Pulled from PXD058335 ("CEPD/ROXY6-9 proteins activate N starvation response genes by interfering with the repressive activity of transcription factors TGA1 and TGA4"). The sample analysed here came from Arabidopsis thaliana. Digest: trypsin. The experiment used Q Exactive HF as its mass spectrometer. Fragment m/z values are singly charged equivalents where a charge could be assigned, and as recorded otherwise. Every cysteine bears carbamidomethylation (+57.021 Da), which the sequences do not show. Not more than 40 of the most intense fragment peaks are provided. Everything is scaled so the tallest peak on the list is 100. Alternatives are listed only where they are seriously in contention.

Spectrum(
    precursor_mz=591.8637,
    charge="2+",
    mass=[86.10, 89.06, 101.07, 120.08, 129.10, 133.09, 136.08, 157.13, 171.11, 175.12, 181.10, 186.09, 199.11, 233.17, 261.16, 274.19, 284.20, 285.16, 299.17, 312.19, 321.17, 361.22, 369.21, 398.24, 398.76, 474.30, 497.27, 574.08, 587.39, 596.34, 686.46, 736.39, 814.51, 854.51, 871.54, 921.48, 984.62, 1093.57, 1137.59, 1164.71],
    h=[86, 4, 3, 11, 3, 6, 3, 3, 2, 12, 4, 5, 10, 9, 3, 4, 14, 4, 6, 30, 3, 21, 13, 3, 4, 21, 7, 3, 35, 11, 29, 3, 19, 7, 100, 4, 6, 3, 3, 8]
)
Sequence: (fo)-VAIGQVLLSVR (confidence 90%)
Molecular formula: C53H95N15O15 | Precursor error: -0.3 ppm | Share of listed intensity explained: 87% | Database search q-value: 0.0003 | Observed mass: 1181.713 Da | Residues the ladder does not order: V1-A2
Explained peaks: [(175.12, "y1"), (274.19, "y2"), (361.22, "y3"), (474.30, "y4"), (587.39, "y5"), (686.46, "y6"), (814.51, "y7"), (871.54, "y8"), (984.62, "y9"), (199.11, "b2"), (312.19, "b3"), (369.21, "b4"), (497.27, "b5"), (596.34, "b6"), (398.76, "y7-H2O^2"), (854.51, "y8-NH3"), (181.10, "b2-H2O"), (171.11, "a2"), (284.20, "a3"), (186.09, "int(GQ)"), (285.16, "int(GQV)"), (299.17, "int(IGQ)"), (398.24, "int(IGQV)"), (86.10, "imm L/I"), (101.07, "imm Q")]